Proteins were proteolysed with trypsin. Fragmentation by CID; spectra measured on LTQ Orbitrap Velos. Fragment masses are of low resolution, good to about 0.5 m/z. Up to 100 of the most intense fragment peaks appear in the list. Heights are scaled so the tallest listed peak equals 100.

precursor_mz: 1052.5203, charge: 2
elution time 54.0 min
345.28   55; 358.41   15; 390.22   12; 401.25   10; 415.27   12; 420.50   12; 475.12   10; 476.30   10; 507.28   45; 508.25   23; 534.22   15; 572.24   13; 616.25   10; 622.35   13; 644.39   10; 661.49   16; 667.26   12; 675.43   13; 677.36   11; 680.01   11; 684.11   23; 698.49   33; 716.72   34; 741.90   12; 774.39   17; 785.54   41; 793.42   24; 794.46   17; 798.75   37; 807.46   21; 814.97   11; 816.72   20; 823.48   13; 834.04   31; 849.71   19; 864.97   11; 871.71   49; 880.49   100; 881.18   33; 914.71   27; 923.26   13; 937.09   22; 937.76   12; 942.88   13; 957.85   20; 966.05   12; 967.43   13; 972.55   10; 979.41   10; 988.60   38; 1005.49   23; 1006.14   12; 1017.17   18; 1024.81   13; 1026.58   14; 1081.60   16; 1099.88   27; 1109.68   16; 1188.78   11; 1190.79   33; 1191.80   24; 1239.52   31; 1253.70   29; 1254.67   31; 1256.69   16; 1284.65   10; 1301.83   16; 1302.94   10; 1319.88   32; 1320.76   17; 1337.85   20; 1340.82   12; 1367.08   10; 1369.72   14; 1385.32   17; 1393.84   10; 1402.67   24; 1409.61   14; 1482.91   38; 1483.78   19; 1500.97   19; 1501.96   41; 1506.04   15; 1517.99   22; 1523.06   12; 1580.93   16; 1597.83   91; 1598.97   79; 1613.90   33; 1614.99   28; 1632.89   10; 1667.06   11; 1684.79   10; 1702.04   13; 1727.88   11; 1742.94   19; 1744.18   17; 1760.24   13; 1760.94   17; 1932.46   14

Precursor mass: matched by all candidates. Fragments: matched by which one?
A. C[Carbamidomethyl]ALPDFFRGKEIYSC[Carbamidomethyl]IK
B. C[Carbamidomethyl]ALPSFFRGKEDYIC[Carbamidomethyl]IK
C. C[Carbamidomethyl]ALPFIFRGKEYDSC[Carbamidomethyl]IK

C[Carbamidomethyl]ALPFIFRGKEYDSC[Carbamidomethyl]IK, labeled C.

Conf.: 0.99
Interpreted peaks: {"b(3)": 345.28, "y(3)": 420.50, "y(4)": 507.28, "y(5)": 622.35, "y(6)": 785.54, "b(7)": 849.71, "y(14)^2": 880.49, "y(7)": 914.71, "y(15)^2": 937.09, "b(8)-17": 988.60, "b(8)": 1005.49, "y(9)-18": 1081.60, "y(9)": 1099.88, "b(10)": 1190.79, "b(10) iso1": 1191.80, "b(11)-18": 1301.83, "b(11)-18 iso1": 1302.94, "b(11)": 1319.88, "b(11) iso1": 1320.76, "y(11)": 1402.67, "b(12)": 1482.91, "b(12) iso1": 1483.78, "b(13)-17": 1580.93, "b(13)": 1597.83, "b(13) iso1": 1598.97, "b(14)-18": 1667.06, "b(14)": 1684.79, "y(14)": 1760.24}